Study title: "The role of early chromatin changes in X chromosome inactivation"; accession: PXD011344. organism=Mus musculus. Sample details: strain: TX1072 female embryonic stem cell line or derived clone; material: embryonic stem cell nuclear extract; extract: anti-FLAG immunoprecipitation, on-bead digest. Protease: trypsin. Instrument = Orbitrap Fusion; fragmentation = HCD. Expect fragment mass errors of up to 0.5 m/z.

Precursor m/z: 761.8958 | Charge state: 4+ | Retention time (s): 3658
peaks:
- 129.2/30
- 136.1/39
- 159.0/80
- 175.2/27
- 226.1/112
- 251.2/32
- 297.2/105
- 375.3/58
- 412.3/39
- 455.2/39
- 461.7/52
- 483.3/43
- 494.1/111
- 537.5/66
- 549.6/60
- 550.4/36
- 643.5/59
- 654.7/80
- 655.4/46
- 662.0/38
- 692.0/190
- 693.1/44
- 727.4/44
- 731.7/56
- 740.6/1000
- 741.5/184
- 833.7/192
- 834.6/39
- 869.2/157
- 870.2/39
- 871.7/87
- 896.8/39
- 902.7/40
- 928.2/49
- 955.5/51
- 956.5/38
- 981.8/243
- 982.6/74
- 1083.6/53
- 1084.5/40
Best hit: AAQTQQVDLQPQAWPPPDTQVRVDTVR, probability 0.90
Error: +2.1 ppm | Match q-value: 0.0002 | Source protein: KN motif and ankyrin repeat domain-containing protein 2 (Kank2, Q8BX02) | Protein's organism: Mus musculus | Precursor neutral mass: 3043.554 Da | Order not fixed by the main ion series: A1-Q10, P11-Q12, P17-D18, T19-D24, T25-V26
Matched peaks:
| m/z | ion |
|---|---|
| 175.2 | y1+ |
| 375.3 | y3+ |
| 537.5 | y9++ |
| 643.5 | y11++ |
| 740.6 | y13++ |
| 494.1 | y13+++ |
| 833.7 | y14++ |
| 869.2 | y15++ |
| 981.8 | y17++ |
| 1083.6 | b10+ |
| 483.3 | b5-NH3+ |
| 871.7 | b16-H2O++ |
| 654.7 | y17+++ or b12++ |
| 159.0 | immonium W |
| 1084.5 | b10+ isotope |